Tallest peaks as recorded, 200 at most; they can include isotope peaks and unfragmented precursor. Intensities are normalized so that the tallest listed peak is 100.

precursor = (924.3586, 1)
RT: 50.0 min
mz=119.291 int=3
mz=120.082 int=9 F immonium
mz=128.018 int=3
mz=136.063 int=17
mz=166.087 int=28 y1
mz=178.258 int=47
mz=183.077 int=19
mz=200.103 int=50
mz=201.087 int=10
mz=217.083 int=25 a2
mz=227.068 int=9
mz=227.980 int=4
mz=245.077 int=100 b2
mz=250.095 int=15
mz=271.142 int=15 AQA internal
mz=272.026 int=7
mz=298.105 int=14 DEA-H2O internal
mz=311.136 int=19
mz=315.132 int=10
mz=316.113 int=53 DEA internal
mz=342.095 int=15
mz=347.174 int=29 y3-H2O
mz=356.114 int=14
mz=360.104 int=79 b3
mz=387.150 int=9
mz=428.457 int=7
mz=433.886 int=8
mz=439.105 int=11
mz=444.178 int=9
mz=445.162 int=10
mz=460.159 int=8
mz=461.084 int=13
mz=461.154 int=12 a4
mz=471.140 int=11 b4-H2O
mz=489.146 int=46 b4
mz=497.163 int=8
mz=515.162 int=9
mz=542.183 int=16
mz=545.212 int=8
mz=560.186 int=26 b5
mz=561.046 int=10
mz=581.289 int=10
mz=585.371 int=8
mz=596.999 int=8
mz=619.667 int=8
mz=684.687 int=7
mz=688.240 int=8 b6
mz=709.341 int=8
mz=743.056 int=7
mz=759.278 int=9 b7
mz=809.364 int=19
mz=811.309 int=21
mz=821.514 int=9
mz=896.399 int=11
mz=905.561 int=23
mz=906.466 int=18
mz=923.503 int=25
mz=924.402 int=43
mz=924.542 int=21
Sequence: DEDEAQAF
Chance of being right: 99%
Theoretical neutral mass: 923.3509 Da
Bond coverage: 6 of 7
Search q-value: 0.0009
Source protein: Actin nucleation-promoting factor WAS (WAS, P42768)
Location: 130-137
Protein's organism: Homo sapiens
Measured neutral mass: 923.351 Da
Order not shown by the fragments: D1-E2

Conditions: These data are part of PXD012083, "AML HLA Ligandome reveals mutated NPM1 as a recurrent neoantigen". Taxon: Homo sapiens. Recorded for this sample: clinical group: acute myeloid leukemia; extract: HLA-bound peptides (immunoprecipitation). No digest: the peptides were measured without adding a protease. Spectra were acquired by HCD fragmentation.